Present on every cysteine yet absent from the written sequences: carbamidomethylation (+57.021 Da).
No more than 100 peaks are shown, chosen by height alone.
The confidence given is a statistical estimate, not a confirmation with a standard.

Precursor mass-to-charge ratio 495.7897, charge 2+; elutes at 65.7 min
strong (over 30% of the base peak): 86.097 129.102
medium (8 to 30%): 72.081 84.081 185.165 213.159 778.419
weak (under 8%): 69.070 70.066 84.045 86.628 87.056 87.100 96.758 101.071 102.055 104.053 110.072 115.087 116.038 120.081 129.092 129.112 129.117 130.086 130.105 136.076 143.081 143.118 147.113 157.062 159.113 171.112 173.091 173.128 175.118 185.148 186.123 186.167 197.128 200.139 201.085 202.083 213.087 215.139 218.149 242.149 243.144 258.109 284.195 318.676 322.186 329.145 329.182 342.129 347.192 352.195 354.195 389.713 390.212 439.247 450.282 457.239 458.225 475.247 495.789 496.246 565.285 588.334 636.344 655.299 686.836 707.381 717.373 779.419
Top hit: LVAAADKFR (0.99)
Modifications: none; Chemical formula: C45H75N13O12; Calculated mass: 989.5658 Da; Mass error: -1.0 ppm; Intensity explained: 64%; Bonds covered: 7 of 8; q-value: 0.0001; Observed mass: 989.565 Da
Labelled peaks: 72.081 -> Imm-V, 84.081 -> Imm-K-NH3, 86.097 -> Imm-L/I, 87.100 -> Imm-L/I iso1, 115.087 -> internal-AA-CO, 120.081 -> Imm-F, 129.112 -> Imm-R, 143.081 -> internal-AA, 143.118 -> internal-VA-CO, 171.112 -> internal-VA, 175.118 -> y1, 185.165 -> a2, 186.167 -> a2 iso1, 213.159 -> b2, 242.149 -> internal-VAA, 258.109 -> internal-AAD, 284.195 -> b3, 318.676 -> y5++, 322.186 -> y2, 329.145 -> internal-AAAD, 354.195 -> y6++, 389.713 -> y7++, 390.212 -> y7++ iso1, 439.247 -> y8++, 450.282 -> y3, 495.789 -> parent++, 636.344 -> y5, 707.381 -> y6, 778.419 -> y7, 779.419 -> y7 iso1

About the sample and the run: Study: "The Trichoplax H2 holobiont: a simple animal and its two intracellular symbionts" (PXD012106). The sample material stems from Trichoplax sp. H2. Sample details: material: whole animals. The peptides come from proteins digested with trypsin. Note that the data were acquired on Q Exactive with HCD fragmentation.